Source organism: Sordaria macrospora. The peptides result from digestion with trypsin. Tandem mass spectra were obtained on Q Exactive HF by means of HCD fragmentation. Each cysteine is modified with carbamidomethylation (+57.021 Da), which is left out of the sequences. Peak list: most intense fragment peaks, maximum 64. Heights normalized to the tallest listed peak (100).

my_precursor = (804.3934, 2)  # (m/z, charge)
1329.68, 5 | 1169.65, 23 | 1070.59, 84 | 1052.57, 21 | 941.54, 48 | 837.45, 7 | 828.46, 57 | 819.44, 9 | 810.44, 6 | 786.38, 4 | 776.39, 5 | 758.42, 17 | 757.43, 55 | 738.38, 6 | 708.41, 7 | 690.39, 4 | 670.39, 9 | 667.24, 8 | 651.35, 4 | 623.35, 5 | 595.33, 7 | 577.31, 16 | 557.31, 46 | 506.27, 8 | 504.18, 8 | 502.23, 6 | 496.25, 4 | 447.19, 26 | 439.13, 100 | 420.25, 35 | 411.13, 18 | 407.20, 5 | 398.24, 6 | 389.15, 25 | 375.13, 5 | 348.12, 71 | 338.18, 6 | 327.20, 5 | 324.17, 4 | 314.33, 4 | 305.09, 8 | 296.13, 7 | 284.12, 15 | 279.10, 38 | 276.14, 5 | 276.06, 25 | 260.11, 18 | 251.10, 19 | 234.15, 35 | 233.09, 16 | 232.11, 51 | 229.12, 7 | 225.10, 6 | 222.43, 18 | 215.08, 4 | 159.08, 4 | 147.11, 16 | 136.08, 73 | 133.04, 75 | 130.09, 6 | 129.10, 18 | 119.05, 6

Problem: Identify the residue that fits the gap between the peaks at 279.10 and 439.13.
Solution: The residue mass of cysteine (C) with carbamidomethylation is 160.03, which matches the gap of 160.03.

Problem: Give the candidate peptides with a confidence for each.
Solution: YDCVELASLHSVSK, 99%

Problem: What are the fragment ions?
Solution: b3 at 439.13; y10 at 1070.59; imm C(cam) at 133.04; imm Y at 136.08; y8 at 828.46; y7 at 757.43; int. CV-CO at 232.11; y9 at 941.54; y5 at 557.31; b2 at 279.10; y4 at 420.25; y2 at 234.15; int. CVE at 389.15; int. DC at 276.06; y11 at 1169.65; y10-H2O at 1052.57; a2 at 251.10; int. CV at 260.11; a3 at 411.13; y1-H2O at 129.10; y1 at 147.11; y6 at 670.39; int. DCVE at 504.18; b5 at 667.24; int. VE at 229.12; int. SLH at 338.18; int. CVEL at 502.23; int. HS at 225.10; y1-NH3 at 130.09; y8-H2O at 810.44; y12 at 1329.68; int. DCV at 375.13; int. HSV at 324.17; int. AS at 159.08